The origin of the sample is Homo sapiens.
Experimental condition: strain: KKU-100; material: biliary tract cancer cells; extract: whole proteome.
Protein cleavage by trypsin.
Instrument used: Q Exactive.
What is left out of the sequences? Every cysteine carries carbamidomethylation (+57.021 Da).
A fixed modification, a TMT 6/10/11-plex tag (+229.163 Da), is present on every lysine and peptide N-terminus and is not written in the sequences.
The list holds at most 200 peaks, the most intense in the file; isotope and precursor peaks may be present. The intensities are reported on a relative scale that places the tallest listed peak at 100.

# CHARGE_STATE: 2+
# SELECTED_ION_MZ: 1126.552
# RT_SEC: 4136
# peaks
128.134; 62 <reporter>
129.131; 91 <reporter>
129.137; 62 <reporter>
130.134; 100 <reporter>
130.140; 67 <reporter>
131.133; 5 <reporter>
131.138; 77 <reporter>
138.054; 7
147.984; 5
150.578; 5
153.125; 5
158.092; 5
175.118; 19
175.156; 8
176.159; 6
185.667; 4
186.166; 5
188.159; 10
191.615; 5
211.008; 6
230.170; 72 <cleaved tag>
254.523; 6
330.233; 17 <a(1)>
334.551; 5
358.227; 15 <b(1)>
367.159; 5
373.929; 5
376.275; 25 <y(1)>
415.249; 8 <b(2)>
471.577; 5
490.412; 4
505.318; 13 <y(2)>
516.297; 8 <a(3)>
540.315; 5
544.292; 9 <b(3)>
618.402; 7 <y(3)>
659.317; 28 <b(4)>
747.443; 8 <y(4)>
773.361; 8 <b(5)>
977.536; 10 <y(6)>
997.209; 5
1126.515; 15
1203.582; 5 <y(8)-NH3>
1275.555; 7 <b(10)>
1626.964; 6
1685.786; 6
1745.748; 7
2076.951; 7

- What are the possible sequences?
  QGEDNSTAQDTEELEK
Estimated confidence: 99%